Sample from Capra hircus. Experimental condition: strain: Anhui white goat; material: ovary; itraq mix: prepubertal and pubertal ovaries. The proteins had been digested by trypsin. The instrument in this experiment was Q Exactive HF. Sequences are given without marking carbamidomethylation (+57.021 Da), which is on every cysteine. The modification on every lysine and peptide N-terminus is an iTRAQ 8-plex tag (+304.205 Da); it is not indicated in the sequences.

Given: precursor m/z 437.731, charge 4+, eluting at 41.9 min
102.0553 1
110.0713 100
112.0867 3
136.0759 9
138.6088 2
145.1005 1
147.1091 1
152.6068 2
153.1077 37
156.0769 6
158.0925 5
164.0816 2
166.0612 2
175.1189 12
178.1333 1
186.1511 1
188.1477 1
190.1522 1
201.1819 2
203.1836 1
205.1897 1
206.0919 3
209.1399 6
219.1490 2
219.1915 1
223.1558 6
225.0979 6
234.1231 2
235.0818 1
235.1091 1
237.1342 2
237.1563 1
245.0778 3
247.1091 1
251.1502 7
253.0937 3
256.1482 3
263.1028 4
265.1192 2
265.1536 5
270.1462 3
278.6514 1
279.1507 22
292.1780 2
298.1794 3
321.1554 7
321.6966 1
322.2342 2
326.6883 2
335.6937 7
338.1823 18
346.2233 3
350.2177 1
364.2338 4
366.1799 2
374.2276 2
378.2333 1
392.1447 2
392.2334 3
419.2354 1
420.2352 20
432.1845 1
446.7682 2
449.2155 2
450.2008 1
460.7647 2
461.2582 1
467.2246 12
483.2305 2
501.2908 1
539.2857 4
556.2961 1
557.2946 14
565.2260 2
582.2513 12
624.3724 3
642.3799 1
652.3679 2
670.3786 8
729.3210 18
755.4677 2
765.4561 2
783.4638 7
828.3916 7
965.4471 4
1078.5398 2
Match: N[Deamidated]HLLHVFDEYR (confidence 0.99)
Modified residues: deamidation on N1 | Formula: C73[13C]7H118N21[15N]O22 | Monoisotopic mass: 1746.8996 Da | Intensity explained: 75% | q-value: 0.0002 | Observed mass: 1746.895 Da | Residues whose order the peaks leave open: none
What each peak is: 110.07 (Imm-H), 279.15 (b2(2+)), 420.24 (b1), 338.18 (y2), 729.32 (y5), 557.29 (b2), 467.22 (y3), 175.12 (y1), 582.25 (y4), 136.08 (Imm-Y), 670.38 (b3), 783.46 (b4), 251.15 (int(HL)), 335.69 (b3(2+)), 828.39 (y6), 321.16 (y2-NH3), 223.16 (int(HL-CO)), 209.14 (int(HV-CO)), 158.09 (y1-NH3), 539.29 (b2-H2O), 364.23 (int(HLL)), 965.45 (y7), 263.10 (int(FD)), 112.09 (Imm-R-NH3), 392.23 (b4(2+)), 270.15 (b2-H2O(2+)), 245.08 (int(DE)), 765.46 (b4-H2O), 460.76 (b5(2+)), 326.69 (b3-H2O(2+)), 392.14 (int(FDE)), 652.37 (b3-H2O), 449.22 (y3-H2O), 1078.54 (y8), 237.13 (int(HV)), 755.47 (a4), 565.23 (y4-NH3), 483.23 (y7(2+)), 102.06 (Imm-E), 350.22 (int(LHV)), 642.38 (a3), 450.20 (y3-NH3), 235.11 (int(FD-CO)), 501.29 (b6-H2O(2+))